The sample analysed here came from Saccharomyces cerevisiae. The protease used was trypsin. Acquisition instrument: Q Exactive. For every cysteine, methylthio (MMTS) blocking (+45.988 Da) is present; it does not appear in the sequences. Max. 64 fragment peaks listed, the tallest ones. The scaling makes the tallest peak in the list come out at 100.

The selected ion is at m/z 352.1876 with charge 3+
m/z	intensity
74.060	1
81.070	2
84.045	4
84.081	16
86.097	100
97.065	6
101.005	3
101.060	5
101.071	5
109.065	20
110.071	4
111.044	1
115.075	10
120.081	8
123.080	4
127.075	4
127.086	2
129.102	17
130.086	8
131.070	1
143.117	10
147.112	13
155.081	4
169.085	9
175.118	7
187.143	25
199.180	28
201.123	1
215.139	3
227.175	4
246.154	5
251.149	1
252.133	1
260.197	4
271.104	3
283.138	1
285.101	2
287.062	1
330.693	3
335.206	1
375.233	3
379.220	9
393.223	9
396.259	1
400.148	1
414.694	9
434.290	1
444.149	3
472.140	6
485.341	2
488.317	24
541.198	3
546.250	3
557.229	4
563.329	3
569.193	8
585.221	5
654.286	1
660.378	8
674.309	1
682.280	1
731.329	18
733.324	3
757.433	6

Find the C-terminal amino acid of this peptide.
Lysine (K).

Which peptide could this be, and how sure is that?
ILPGQCHIK
Match confidence: 90%

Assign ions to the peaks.
86.10 -> imm(L/I); 199.18 -> a2; 731.33 -> y6; 129.10 -> y1-H2O; 84.08 -> imm(K-NH3); 147.11 -> y1; 414.69 -> y7++; 130.09 -> y1-NH3; 569.19 -> PGQCH internal; 472.14 -> GQCH internal; 101.07 -> imm(Q); 260.20 -> y2; 155.08 -> PG internal; 227.18 -> b2; 110.07 -> imm(H); 84.05 -> imm(Q-NH3); 546.25 -> y4; 127.09 -> PG-CO internal; 674.31 -> y5; 287.06 -> CH internal; 74.06 -> y1++; 400.15 -> CHI internal; 283.14 -> PGQ internal; 682.28 -> PGQCHI internal; 251.15 -> HI internal
Likely interfering peptide: AVKPPGLFAR [z=3] - 175.12 -> y1; 246.15 -> y2; 393.22 -> y3; 396.26 -> b4; 563.33 -> y5; 660.38 -> y6; 757.43 -> y7